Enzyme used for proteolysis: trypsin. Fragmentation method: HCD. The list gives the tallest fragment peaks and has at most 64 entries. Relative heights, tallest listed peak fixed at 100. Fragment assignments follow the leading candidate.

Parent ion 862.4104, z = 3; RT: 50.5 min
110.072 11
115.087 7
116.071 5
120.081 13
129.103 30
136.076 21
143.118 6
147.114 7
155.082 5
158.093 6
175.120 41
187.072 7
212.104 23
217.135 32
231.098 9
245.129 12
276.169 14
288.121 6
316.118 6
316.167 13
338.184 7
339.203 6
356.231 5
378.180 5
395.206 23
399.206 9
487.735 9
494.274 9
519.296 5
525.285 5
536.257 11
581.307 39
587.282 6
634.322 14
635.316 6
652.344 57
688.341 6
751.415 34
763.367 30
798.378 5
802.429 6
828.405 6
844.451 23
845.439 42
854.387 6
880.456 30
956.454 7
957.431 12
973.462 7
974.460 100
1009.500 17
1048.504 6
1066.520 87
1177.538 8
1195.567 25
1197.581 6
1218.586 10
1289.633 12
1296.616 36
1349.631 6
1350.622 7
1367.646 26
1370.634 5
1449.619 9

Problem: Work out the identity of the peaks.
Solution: 175.120 y1, 338.184 y2, 395.206 y3, 494.274 y4, 581.307 y5, 652.344 y6, 751.415 y7, 880.456 y8, 1009.500 y9, 1066.520 y10, 1195.567 y11, 1296.616 y12, 1367.646 y13, 356.231 b3, 519.296 b4, 634.322 b5, 763.367 b6, 974.460 b8, 487.735 b8++, 536.257 b9++, 1218.586 b10, 1289.633 b11, 158.093 y1-NH3, 378.180 y3-NH3, 635.316 y6-NH3, 1048.504 y10-H2O, 1349.631 y13-H2O, 1350.622 y13-NH3, 339.203 b3-NH3, 956.454 b8-H2O, 957.431 b8-NH3, 187.072 internal EG, 212.104 internal PN, 217.135 internal PF-CO, 231.098 internal TE, 245.129 internal PF, 288.121 internal TEG, 316.118 internal EGE, 316.167 internal PFA, 120.081 F immonium, 136.076 Y immonium

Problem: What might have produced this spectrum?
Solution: KLNYDEPNPFATEGEEVASVGYR (0.99)

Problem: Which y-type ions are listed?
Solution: y1, y2, y3, y4, y5, y6, y7, y8, y9, y10, y11, y12 and y13.